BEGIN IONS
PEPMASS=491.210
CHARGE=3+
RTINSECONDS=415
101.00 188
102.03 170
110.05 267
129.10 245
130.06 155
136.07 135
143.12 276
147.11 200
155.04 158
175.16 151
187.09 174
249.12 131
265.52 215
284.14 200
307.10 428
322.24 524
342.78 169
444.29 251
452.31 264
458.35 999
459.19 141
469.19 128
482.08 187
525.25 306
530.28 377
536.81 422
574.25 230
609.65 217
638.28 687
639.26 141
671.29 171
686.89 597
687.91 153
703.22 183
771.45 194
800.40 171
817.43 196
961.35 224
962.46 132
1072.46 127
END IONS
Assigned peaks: y1 147.11 | y2 307.10 | y3 444.29 | y6 817.43 | y8 961.35 | y10^2+ 609.65 | y11^2+ 638.28 | y12^2+ 686.89 | y12^3+ 458.35 | y1-H2O 129.10 | b11-H2O^2+ 574.25 | imm(H) 110.05 | y8 M+1 962.46
ID: VPGEQGSDEEHC[Carbamidomethyl]K (0.99)
Modified residues: carbamidomethylation on C12
Molecular formula: C58H90N18O25S
Calculated monoisotopic mass: 1470.6045 Da
Intensity explained: 45%
Backbone bonds with an ion: 8 of 12
Protein: Protein timeless homolog (TIMELESS, Q9UNS1)
Species: Homo sapiens

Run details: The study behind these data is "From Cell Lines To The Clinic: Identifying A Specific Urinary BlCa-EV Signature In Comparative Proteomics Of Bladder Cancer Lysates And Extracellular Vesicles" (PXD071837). The biological material was derived from Homo sapiens. The proteins underwent trypsin digestion. The spectra come from Orbitrap Eclipse, and fragmentation was by HCD. The fragment scans are low resolution (about ±0.5 m/z).